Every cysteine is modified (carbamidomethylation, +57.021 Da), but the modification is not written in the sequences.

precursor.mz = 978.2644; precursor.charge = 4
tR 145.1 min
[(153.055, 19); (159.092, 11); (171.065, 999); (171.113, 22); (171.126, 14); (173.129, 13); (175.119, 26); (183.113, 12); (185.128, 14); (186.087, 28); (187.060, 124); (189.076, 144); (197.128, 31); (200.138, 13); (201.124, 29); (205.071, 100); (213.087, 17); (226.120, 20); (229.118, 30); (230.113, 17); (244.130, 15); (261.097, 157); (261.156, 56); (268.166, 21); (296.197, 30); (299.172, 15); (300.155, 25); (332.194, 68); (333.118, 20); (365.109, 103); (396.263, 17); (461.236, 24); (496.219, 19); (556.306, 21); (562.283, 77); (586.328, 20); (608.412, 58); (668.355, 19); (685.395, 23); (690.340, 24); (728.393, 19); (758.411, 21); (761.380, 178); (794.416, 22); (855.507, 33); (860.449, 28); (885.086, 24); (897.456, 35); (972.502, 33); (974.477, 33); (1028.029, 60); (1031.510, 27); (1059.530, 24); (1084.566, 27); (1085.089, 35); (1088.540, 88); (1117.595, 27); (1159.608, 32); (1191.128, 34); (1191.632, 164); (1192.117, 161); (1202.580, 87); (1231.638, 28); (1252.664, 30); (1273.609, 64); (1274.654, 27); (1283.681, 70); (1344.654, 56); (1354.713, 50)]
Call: KAPVLVNQDM[+15.9949]LDVM[+15.9949]KPGSVLVDLAAANGGNVAQTEANK (0.90)
Mods: oxidation on M10 and oxidation on M14 | Molecular formula: C166H281N47O57S2 | Error: +7.9 ppm | Explained intensity: 35% | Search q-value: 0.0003
Ions assigned: b2-NH3 183.11, b2 200.14, y2-NH3 244.13, y2 261.16, int. APV 268.17, b6-NH3²⁺ 296.20, int. VAQ 299.17, int. DLA 300.16, y3 332.19, b4 396.26, y4 461.24, y5 562.28, b6 608.41, y6 690.34, y7 761.38, y8 860.45, b16-H2O²⁺ 897.46, y9 974.48, b19²⁺ 1028.03, y10 1031.51, b20²⁺ 1084.57, y11 1088.54, b22²⁺ 1191.63, y12 1202.58, y13 1273.61, b24²⁺ 1283.68, y14 1344.65, b26²⁺ 1354.71

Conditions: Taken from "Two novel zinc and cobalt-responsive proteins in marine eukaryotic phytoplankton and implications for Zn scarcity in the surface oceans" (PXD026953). Digestion of the proteins employed trypsin. Acquired on Q Exactive.